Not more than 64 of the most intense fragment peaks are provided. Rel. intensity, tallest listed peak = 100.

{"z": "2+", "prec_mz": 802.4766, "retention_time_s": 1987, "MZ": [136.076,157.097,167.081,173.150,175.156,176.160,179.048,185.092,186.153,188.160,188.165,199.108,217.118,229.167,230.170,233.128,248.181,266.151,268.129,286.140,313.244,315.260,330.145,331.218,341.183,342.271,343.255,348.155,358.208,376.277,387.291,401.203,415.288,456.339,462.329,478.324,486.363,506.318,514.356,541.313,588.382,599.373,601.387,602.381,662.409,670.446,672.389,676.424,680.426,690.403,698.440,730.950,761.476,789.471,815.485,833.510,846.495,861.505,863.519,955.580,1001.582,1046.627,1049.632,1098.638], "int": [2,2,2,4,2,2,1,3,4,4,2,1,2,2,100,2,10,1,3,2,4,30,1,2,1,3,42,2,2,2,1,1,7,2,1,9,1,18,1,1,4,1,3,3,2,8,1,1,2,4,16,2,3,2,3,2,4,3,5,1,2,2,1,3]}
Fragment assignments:
217.118,y2 +TP
401.203,y4 +PS
815.485,y6 +GK(tmt)
1001.582,y8 +SV
1098.638,y9 +P
343.255,b1 +(tmt)-L
506.318,b2 +Y
690.403,b4 +PS
789.471,b5 +V
846.495,b6 +G
602.381,b7 2+ +K(tmt)
199.108,y2-H2O
286.140,y3-H2O
541.313,y9-NH3 2+
672.389,b4-H2O
315.260,a1
478.324,a2
662.409,a4
761.476,a5
330.145,int YPS-H2O
341.183,int PSVG
348.155,int YPS
514.356,int VGK(tmt)
599.373,int GK(tmt)PS
601.387,int SVGK(tmt)
698.440,int PSVGK(tmt)
136.076,Imm-Y
230.170,whole tag
Candidates:
* (tmt)-LYPSVGK(tmt)PSTP - firm
PTMs: a TMT 6/10/11-plex tag on the N-terminus and a TMT 6/10/11-plex tag on K7; Explained intensity: 72%; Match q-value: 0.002; Source protein: Mitochondrial fission process protein 1 (Mtfp1, A0ABK0M5K9); Protein positions: 166-176; Species: Rattus norvegicus

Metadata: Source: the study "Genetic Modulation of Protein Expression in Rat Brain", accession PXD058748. The sample originates from Rattus norvegicus. Conditions of this sample: material: whole brain. Digestion: trypsin. Instrument: Orbitrap Fusion (fragmentation by HCD).